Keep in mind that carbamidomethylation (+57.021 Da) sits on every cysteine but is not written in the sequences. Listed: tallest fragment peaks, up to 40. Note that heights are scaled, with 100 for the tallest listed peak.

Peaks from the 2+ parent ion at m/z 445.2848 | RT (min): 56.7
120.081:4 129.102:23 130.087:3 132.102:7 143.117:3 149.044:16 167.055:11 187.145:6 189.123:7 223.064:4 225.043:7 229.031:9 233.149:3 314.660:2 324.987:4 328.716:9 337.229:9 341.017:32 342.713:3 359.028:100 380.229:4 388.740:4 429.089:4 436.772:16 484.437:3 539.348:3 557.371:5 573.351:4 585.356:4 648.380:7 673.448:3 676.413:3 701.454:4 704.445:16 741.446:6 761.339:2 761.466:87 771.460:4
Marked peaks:
132.102: y1 +L
189.123: y2 +G
557.371: y5 +RLV
704.445: y6 +F
761.466: y7 +G
585.356: b5-NH3
342.713: b6-NH3^2
741.446: b7-NH3
436.772: precursor-NH3^2
120.081: immonium F
What it could be: {"KGFRLVGL": "good, 95%"}
Mods: none; Calculated monoisotopic mass: 888.5545 Da; Mass error: +0.6 ppm; Intensity explained: 35%; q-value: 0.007; Order taken from the database: R4-V6

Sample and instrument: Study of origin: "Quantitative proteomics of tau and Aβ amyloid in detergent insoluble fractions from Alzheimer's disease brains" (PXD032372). The analysed material came from Homo sapiens. The sample: material: frontal cortex; clinical group: Alzheimer's disease. Peptides were generated by digestion with Lys-N. For these measurements the instrument was Orbitrap Eclipse and fragmentation was done by HCD.